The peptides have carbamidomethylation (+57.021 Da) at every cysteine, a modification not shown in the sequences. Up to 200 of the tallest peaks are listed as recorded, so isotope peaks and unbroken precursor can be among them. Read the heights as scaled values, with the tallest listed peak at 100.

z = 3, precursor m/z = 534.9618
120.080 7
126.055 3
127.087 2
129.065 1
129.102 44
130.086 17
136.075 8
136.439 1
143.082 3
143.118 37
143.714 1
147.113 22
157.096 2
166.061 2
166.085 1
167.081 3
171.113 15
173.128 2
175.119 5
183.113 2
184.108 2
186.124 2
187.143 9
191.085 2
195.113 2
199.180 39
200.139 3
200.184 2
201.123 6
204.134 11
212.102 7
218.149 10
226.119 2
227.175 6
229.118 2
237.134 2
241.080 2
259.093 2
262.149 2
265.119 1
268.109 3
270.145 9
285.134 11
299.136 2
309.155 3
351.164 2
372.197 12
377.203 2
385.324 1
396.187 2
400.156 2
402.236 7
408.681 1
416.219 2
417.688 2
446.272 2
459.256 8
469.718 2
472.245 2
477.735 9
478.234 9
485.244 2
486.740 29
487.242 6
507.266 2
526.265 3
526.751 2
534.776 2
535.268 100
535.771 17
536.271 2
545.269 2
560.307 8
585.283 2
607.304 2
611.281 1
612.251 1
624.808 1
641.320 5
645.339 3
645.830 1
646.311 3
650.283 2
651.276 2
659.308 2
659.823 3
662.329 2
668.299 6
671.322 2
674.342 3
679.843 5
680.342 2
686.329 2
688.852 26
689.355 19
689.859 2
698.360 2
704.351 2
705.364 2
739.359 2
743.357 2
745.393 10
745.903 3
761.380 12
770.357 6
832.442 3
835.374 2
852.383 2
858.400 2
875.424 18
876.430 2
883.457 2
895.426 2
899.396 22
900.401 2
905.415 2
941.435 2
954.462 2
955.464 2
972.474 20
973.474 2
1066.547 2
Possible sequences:
1. IISSLEQKEENKGK (confidence 0.99)
Chemical formula: C68H119N19O25
Calculated mass: 1601.8625 Da
Precursor mass error: +0.7 ppm
Matched intensity: 28%
Backbone bonds with an ion: 8 of 13
From protein: 14-3-3 protein epsilon (TRIADDRAFT_63383, B3S6H3)
Order taken from the database: S4-Q7, N11-K12
Matched peaks: 129.102 -> y1-H2O+, 130.086 -> y1-NH3+, 147.113 -> y1+, 186.124 -> y2-H2O+, 199.180 -> a2+, 200.184 -> a2+ iso1, 204.134 -> y2+, 227.175 -> b2+, 446.272 -> y4+, 472.245 -> y8-NH3++, 645.339 -> y11++, 679.843 -> y12-H2O++, 680.342 -> y12-H2O++ iso1, 688.852 -> y12++, 689.355 -> y12++ iso1, 689.859 -> y12++ iso2, 704.351 -> y6+, 745.393 -> y13++, 832.442 -> y7+

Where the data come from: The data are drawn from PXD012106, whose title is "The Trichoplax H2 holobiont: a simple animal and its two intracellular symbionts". Sample source (organism): Trichoplax sp. H2. Sample conditions: material: whole animals. The digest was prepared with trypsin. Instrument = Q Exactive; fragmentation = HCD.